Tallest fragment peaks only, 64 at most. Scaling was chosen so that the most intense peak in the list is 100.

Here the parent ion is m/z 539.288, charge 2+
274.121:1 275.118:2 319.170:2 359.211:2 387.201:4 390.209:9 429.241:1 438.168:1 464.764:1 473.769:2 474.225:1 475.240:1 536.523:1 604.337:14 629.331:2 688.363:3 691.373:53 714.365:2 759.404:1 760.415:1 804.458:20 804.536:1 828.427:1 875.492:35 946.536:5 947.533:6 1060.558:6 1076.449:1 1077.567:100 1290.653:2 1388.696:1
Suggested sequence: MAAISK(+86.04)ASGR (prob. 90%)
Modified residues: hydroxyisobutyrylation on K6
Calculated monoisotopic mass: 1076.5648 Da
Matched intensity: 89%
Bonds covered: 7 of 9
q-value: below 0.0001
Neutral mass: 1076.561 Da
Order taken from the database: S8-R10
Annotation:
274.121 → b3
319.170 → y3
359.211 → a4
387.201 → b4
390.209 → y4
429.241 → y8-18(2+)
464.764 → y9-18(2+)
473.769 → y9(2+)
604.337 → y5
688.363 → b6
691.373 → y6
759.404 → b7
804.458 → y7
828.427 → b8-18
875.492 → y8
946.536 → y9
1077.567 → precursor

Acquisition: Sample origin: Mus musculus. Conditions of this sample: material: kidney. Enzyme used for proteolysis: trypsin. Which instrument? timsTOF Pro. These are deconvoluted peaks, so an ion of higher charge, the precursor included, can appear at its 1+ m/z.